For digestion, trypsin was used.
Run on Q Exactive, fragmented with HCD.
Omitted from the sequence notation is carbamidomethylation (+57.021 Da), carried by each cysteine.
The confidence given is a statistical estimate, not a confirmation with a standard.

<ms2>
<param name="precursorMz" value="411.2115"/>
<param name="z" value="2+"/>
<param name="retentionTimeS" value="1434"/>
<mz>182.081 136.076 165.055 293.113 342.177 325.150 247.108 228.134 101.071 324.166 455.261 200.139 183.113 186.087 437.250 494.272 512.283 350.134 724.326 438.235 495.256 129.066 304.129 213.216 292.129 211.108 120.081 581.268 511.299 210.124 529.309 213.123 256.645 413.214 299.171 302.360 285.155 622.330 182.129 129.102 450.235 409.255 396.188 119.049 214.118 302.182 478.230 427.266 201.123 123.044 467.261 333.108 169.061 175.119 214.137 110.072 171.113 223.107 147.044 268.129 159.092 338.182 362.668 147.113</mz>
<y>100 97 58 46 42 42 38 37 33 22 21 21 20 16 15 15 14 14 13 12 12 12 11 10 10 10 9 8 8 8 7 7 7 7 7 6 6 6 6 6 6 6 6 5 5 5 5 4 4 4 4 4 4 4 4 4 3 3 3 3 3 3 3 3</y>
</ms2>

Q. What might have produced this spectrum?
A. QVNLGQY (confident, 99%)

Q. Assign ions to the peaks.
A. 182.081 y1; 136.076 Imm-Y; 293.113 y2-NH3; 342.177 b3; 325.150 b3-NH3; 228.134 b2; 101.071 a1; 324.166 b3-H2O; 455.261 b4; 200.139 a2; 186.087 int(GQ); 437.250 b4-H2O; 494.272 b5-H2O; 512.283 b5; 350.134 y3-NH3; 438.235 b4-NH3; 495.256 b5-NH3; 292.129 y2-H2O; 211.108 b2-NH3; 210.124 b2-H2O; 413.214 int(NLGQ); 299.171 int(LGQ); 285.155 int(NLG); 622.330 b6-H2O; 214.118 int(VN); 427.266 a4; 171.113 int(LG)